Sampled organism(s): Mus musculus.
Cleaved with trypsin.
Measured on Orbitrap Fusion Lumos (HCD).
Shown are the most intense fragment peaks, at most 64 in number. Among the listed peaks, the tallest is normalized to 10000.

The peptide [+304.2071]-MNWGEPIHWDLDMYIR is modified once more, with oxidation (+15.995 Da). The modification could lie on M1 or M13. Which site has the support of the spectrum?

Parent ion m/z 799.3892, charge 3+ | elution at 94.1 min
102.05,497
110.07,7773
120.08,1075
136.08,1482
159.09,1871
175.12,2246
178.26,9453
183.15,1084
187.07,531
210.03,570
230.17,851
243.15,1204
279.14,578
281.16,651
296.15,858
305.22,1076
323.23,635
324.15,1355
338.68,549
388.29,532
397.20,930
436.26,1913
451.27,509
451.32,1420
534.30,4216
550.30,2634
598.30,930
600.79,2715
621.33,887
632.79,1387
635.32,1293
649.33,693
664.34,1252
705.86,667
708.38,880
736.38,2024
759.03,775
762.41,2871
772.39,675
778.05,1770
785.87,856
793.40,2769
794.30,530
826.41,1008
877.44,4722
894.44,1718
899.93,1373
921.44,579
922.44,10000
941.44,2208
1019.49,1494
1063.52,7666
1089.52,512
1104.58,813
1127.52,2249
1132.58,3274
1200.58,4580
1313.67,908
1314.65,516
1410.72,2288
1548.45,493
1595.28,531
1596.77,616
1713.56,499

Localized to M13: [+304.2071]-MNWGEPIHWDLDM[+15.9949]YIR. With the modification on M13 there is a fit to b2 at 550.30, b5 at 922.44 and b7 at 1132.58; with it on M1 there is not.

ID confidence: firm
Explained peaks:
175.12,y1
451.27,y3
598.30,y4
826.41,y6
941.44,y7
1127.52,y8
632.79,y9^2+
436.26,b1
550.30,b2
736.38,b3
793.40,b4
922.44,b5
1019.49,b6
1132.58,b7
635.32,b8^2+
785.87,b10^2+
899.93,b12^2+
534.30,y4-CH4SO
762.41,y6-CH4SO
877.44,y7-CH4SO
1063.52,y8-CH4SO
1200.58,y9-CH4SO
600.79,y9-CH4SO^2+
1313.67,y10-CH4SO
1410.72,y11-CH4SO
1596.77,y13-CH4SO
708.38,a3
894.44,a5
1104.58,a7
778.05,p-CH4SO^3+
187.07,internal-GE
296.15,internal-HW-CO
324.15,internal-HW
102.05,imm E
110.07,imm H
136.08,imm Y
159.09,imm W
305.22,cleaved tag